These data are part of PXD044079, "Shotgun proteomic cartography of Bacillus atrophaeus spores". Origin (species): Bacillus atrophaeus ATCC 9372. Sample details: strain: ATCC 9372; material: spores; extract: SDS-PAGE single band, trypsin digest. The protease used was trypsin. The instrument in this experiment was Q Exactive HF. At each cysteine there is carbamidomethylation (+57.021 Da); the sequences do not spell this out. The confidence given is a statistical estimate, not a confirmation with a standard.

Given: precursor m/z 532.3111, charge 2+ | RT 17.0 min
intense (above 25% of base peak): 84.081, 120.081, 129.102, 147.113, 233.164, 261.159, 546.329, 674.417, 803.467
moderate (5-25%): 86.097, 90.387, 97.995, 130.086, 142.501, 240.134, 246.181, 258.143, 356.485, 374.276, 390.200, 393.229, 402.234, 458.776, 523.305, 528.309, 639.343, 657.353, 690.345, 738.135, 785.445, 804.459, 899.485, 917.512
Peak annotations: 147.113 y(1); 246.181 y(2); 374.276 y(3); 546.329 y(5); 674.417 y(6); 803.467 y(7); 402.234 y(7)++; 458.776 y(8)++; 261.159 b(2); 390.200 b(3); 690.345 b(6); 917.512 b(8); 129.102 y(1)-H2O; 130.086 y(1)-NH3; 528.309 y(5)-H2O; 785.445 y(7)-H2O; 393.229 y(7)-H2O++; 233.164 a(2); 523.305 precursor-H2O++; 240.134 internal-EK-H2O; 258.143 internal-EK; 84.081 immonium K-NH3; 86.097 immonium L/I; 120.081 immonium F
Rank 1: FLEKGDKVK
Conf.: confident, 99%
Lower-ranked matches: none
Modifications: none | Chemical formula: C49H82N12O14 | Calculated mass: 1062.6073 Da | Precursor mass error: +0.3 ppm | Bond coverage: 7 of 8 | Source protein: Translation initiation factor IF-3 (infC, A0ABN3ZDV7) | Location: 104-112 | Precursor neutral mass: 1062.608 Da | Residues the ladder does not order: G5-D6